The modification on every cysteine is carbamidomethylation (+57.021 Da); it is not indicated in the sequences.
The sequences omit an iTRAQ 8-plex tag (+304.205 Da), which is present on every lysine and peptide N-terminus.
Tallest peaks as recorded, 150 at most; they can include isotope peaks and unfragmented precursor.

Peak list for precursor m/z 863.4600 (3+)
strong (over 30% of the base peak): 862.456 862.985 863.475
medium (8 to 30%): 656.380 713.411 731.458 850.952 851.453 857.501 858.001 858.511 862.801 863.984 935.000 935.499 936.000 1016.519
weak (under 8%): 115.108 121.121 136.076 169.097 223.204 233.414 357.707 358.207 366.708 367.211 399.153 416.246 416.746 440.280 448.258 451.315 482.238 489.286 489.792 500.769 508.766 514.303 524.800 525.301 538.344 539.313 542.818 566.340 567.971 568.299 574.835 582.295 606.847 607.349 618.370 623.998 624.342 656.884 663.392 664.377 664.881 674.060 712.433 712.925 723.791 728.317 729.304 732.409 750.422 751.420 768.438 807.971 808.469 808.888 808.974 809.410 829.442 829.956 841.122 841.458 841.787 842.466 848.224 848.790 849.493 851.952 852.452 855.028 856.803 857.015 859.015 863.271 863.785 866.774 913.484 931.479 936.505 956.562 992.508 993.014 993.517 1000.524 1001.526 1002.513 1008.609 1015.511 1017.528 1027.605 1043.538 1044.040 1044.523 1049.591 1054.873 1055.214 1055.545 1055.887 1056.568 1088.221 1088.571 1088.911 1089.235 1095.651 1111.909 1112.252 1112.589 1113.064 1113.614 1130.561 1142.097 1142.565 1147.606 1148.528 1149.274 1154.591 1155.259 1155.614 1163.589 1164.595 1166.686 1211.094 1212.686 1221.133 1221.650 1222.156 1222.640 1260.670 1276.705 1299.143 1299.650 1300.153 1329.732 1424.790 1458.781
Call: VLGYGTLSAYEQAW(+31.99)FDK (tentative)
Annotation: 713.411 y3, 566.340 y2, 1329.732 b10, 1166.686 b9, 931.479 y4, 451.315 y1, 1002.513 y5, 136.076 immonium Y, 913.484 y4-H2O, 121.121 reporter, 1008.609 b7, 1130.561 y6, 1095.651 b8, 1458.781 b11, 115.108 reporter

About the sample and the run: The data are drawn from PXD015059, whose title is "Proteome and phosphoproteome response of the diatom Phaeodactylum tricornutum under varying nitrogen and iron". Sample from Phaeodactylum tricornutum. Recorded for this sample: material: cells. enzyme=trypsin. For these measurements the instrument was LTQ Orbitrap Velos.